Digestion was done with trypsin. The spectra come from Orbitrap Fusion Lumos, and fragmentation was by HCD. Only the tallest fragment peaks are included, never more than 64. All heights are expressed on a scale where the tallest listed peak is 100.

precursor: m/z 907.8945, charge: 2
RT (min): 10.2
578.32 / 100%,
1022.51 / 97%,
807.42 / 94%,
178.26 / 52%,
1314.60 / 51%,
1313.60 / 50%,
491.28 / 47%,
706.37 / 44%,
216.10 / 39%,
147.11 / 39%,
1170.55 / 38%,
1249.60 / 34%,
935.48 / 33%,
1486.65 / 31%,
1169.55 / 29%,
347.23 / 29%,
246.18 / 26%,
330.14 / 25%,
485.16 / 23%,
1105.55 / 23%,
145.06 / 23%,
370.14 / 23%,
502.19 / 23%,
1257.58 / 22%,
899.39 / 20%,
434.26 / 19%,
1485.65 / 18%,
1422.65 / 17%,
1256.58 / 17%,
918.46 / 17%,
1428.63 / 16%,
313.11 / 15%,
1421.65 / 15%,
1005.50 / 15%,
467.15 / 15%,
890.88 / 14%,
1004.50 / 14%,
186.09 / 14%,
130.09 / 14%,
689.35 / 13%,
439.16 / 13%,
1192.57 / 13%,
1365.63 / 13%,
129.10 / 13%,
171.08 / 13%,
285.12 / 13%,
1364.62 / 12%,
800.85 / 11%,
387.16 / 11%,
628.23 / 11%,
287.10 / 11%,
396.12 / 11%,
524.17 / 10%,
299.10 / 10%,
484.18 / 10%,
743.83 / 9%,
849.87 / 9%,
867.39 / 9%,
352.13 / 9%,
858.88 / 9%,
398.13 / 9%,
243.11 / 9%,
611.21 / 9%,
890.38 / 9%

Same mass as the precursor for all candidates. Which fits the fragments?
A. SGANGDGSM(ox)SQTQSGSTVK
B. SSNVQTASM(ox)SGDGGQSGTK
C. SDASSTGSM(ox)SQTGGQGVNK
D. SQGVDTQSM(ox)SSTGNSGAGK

Answer: A

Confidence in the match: very high
Labelled peaks: y1 = 147.11, y2 = 246.18, y3 = 347.23, y4 = 434.26, y5 = 491.28, y6 = 578.32, y7 = 706.37, y8 = 807.42, y9 = 935.48, y10 = 1022.51, y11 = 1169.55, y12 = 1256.58, y13 = 1313.60, y14 = 1428.63, y15 = 1485.65, b2 = 145.06, b3 = 216.10, b4 = 330.14, b5 = 387.16, b6 = 502.19, y1-18 = 129.10, y1-17 = 130.09, y7-17 = 689.35, y9-17 = 918.46, y10-18 = 1004.50, y11-64 = 1105.55, y12-64 = 1192.57, y13-64 = 1249.60, y15-64 = 1421.65, b4-17 = 313.11, b5-17 = 370.14, b6-18 = 484.18, b6-17 = 485.16, b8-18 = 628.23, prec-17(2+) = 899.39, internal AN = 186.09, internal GAN = 243.11, internal NGD = 287.10, y10-18 iso1 = 1005.50, y11 iso1 = 1170.55, y12 iso1 = 1257.58, y13 iso1 = 1314.60, y15-64 iso1 = 1422.65, y15 iso1 = 1486.65